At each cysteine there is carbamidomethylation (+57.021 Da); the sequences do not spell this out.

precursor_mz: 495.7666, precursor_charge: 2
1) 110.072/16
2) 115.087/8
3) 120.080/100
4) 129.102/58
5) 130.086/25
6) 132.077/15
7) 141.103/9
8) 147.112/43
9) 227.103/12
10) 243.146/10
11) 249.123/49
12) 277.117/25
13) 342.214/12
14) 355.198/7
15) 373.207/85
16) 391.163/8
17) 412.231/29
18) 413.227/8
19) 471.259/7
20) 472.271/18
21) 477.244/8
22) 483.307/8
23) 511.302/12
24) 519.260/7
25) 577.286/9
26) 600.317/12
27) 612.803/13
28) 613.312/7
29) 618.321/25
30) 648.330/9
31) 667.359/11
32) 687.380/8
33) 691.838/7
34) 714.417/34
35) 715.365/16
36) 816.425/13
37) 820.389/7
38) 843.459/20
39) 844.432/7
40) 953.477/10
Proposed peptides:
1) FENKVPEK (confident, 99%)
Chemical formula: C45H71N11O14
Precursor mass error: +0.5 ppm
Matched intensity: 77%
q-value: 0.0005
From protein: Cytochrome c oxidase subunit 7A2, mitochondrial (Cox7a2, P48771)
Residues: 24-31
Taxon: Mus musculus
Measured neutral mass: 989.519 Da
Termini: one end was not made by the enzyme
Order not shown by the fragments: none
Fragment ions: {"imm. F": 120.080, "y1-H2O": 129.102, "y1-NH3": 130.086, "y1": 147.112, "int PE": 227.103, "int NK": 243.146, "a2": 249.123, "b2": 277.117, "int NKV": 342.214, "y3-H2O": 355.198, "y3": 373.207, "b3": 391.163, "y7-H2O²⁺": 413.227, "y4": 472.271, "b4": 519.260, "b5-H2O": 600.317, "b5": 618.321, "a6": 687.380, "y6": 714.417, "b6": 715.365, "a7": 816.425, "y7": 843.459, "b7": 844.432}

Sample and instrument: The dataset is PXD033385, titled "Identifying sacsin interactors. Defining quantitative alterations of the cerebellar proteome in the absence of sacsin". Organisms in this study: Homo sapiens and Mus musculus. Sample details: strain: C57BL/6; material: cerebellum; genotype: wild type; extract: whole tissue lysate (8 M urea); method: Orbitrap Exploris 480. Digestion protease: trypsin. MS2 fragmentation method: HCD.